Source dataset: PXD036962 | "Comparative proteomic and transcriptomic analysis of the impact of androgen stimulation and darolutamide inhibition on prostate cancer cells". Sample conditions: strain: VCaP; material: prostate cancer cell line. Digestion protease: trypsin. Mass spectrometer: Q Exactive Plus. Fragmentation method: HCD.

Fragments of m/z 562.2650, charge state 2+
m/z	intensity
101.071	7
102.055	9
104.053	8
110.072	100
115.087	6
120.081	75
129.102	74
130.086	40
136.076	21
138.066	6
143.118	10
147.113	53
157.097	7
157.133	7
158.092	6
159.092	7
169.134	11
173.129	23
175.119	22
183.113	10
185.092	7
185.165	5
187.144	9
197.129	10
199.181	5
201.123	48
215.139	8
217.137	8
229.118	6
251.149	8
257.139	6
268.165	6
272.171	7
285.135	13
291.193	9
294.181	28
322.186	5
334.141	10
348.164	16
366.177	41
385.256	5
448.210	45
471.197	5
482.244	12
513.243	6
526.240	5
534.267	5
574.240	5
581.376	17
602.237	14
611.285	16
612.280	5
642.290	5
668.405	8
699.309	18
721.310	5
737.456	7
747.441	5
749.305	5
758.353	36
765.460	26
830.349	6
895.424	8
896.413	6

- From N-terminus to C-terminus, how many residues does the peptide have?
  The peptide is 9 residues long.

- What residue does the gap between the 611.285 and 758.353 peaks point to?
  Measured gap 147.068 versus residue mass 147.068: a match to phenylalanine (F).

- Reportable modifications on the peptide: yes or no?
  Negative.

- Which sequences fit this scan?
  1. DLHFEGMFK (prob. 0.99)

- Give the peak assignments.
  110.072 [H immonium] | 120.081 [F immonium] | 129.102 [y1-H2O] | 147.113 [y1] | 201.123 [a2] | 448.210 [y7²⁺] | 366.177 [b3] | 130.086 [y1-NH3] | 758.353 [y6] | 294.181 [y2] | 699.309 [b6] | 611.285 [y5] | 348.164 [b3-H2O] | 285.135 [int. HF] | 482.244 [y4] | 334.141 [int. FEG] | 102.055 [E immonium] | 251.149 [int. LH] | 104.053 [M immonium] | 257.139 [int. HF-CO] | 830.349 [b7] | 229.118 [b2] | 513.243 [b4] | 642.290 [b5] | 471.197 [int. HFEG]